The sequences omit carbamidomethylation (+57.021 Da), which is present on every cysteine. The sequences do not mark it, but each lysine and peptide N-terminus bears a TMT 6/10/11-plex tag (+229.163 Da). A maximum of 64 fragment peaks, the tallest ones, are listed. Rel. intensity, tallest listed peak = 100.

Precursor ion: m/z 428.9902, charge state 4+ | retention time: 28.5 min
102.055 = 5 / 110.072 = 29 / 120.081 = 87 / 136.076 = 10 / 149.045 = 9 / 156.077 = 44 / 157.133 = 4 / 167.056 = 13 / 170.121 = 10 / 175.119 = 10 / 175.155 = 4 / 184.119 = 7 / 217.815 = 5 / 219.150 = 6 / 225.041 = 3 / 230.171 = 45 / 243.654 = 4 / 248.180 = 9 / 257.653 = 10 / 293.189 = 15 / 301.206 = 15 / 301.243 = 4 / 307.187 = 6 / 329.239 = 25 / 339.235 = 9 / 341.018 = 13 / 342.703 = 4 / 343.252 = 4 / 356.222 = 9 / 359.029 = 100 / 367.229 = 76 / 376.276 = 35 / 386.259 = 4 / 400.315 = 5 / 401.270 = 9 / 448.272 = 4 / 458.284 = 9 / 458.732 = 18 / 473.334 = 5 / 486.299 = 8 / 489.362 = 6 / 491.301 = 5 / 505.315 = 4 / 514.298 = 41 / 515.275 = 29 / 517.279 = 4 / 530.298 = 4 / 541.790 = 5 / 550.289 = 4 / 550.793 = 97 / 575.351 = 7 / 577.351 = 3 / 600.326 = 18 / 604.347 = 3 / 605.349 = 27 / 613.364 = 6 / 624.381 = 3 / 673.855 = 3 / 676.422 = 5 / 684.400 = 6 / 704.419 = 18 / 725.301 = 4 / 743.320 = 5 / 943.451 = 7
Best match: HFVALSTNTDK + a sodium ion in place of a proton (+21.982 Da) (site open)
Probability correct: 90%
From protein: Glucose-6-phosphate isomerase (Gpi, Q6P6V0)
Residues: 242-252
Neutral mass: 1711.932 Da
What each peak is: 550.793 is y8++ | 120.081 is F immonium | 367.229 is b1 | 230.171 is cleaved tag | 514.298 is b2 | 376.276 is y1 | 110.072 is H immonium | 515.275 is y7++ | 458.732 is y6++ | 600.326 is y9++ | 257.653 is b2++ | 339.235 is a1 | 486.299 is a2 | 184.119 is b1++ | 684.400 is b4 | 307.187 is b3++ | 613.364 is b3 | 541.790 is b8-NH3++ | 342.703 is b4++ | 673.855 is y10++

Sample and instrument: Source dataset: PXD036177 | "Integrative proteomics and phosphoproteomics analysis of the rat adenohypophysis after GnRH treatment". The sample was sourced from Rattus norvegicus. Conditions of this sample: material: adenohypophysis; multiplexed conditions: negative control and GnRH (gonadorelin) treated. Proteins were digested with trypsin. Instrument used: Q Exactive HF. Fragmentation used: HCD.